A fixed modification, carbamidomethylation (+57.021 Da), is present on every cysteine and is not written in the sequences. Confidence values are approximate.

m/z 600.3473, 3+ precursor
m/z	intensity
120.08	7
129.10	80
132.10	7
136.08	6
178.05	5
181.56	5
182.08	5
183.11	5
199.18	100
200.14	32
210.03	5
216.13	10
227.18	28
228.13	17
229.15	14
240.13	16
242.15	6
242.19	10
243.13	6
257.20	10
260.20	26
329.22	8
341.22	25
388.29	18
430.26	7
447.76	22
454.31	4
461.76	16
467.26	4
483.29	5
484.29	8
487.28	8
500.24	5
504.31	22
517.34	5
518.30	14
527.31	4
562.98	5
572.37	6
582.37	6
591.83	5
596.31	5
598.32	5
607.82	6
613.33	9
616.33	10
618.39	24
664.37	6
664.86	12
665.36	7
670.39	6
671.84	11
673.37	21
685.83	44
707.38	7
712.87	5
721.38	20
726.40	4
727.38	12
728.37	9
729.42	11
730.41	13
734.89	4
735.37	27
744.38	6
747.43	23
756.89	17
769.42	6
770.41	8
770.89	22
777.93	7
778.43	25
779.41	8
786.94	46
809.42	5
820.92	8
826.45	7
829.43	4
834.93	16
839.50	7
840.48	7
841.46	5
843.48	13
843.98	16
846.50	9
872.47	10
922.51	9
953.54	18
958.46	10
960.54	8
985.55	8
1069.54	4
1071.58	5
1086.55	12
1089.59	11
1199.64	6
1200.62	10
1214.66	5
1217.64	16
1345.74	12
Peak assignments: 199.18 (a2), 786.94 (y13(2+)), 200.14 (internal IN-CO), 227.18 (b2), 260.20 (y2), 778.43 (y13-NH3(2+)), 341.22 (b3), 618.39 (y5), 747.43 (y6), 673.37 (y11(2+)), 953.54 (b8), 388.29 (y3), 228.13 (internal IN), 1217.64 (y10), 843.98 (y14(2+) iso1), 518.30 (b9-NH3(2+)), 843.48 (y14(2+)), 664.86 (y11-NH3(2+)), 1345.74 (y11), 729.42 (y6-H2O), 1089.59 (y9), 242.19 (y2-H2O), 1200.62 (y10-NH3), 257.20 (internal KK), 846.50 (y7), 960.54 (y8), 484.29 (internal NIKQ), 132.10 (y1), 839.50 (b7), 777.93 (y13-H2O(2+)), 664.37 (y11-H2O(2+)), 1199.64 (y10-H2O), 1071.58 (y9-H2O), 517.34 (y4), 454.31 (b4)
What it could be:
1. LINIKQENVETEKKL, probability 99%
Mods: none; Elemental formula: C79H139N21O26; Error: +0.0 ppm; Intensity explained: 47%; Bond coverage: 14 of 14; Taxon: Homo sapiens; Neutral mass: 1798.020 Da

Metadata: Species sampled: Homo sapiens. Proteins were subjected to digestion with chymotrypsin. Note that the data were acquired on Orbitrap Eclipse with HCD fragmentation.